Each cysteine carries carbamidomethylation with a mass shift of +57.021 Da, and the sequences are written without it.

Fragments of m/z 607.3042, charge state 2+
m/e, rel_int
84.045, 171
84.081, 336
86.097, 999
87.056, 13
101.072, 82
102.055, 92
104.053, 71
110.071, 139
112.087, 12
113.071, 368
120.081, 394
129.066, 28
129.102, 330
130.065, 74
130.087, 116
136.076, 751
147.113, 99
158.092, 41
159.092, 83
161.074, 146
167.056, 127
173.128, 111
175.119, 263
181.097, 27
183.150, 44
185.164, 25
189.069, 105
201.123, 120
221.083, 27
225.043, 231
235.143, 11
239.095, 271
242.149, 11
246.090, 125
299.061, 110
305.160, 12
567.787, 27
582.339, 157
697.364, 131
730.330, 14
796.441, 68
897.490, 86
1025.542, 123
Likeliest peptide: GMGATVDLFFR - 99%
Molecular formula: C55H84N14O15S | Monoisotopic mass: 1212.5961 Da | Error: -1.9 ppm | Share of listed intensity explained: 47% | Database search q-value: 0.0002 | Order not fixed by the main ion series: G1-M2, L8-F10
Matched peaks:
| m/z | ion |
|---|---|
| 86.097 | Imm-L/I |
| 101.072 | internal-GA-CO |
| 104.053 | Imm-M |
| 112.087 | Imm-R-NH3 |
| 120.081 | Imm-F |
| 129.066 | internal-GA |
| 158.092 | y1-NH3 |
| 161.074 | a2 |
| 173.128 | internal-TV-CO |
| 175.119 | y1 |
| 189.069 | b2 |
| 201.123 | internal-TV |
| 246.090 | b3 |
| 305.160 | y2-NH3 |
| 582.339 | y4 |
| 697.364 | y5 |
| 796.441 | y6 |
| 897.490 | y7 |
| 1025.542 | y9 |

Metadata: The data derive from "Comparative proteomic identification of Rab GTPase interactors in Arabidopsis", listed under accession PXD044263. Sample from Arabidopsis thaliana. Conditions of this sample: strain: Col-0; material: roots; treatment: naphthyl acetic acid; dose: 5 µM; time: 3 days after treatment (17 days growth); medium: 0.3x Murashige and Skoog, 1% sucrose, liquid; extract: anti-GFP co-immunoprecipitation of crosslinked microsomes. The proteins underwent trypsin digestion. The instrument was Q Exactive.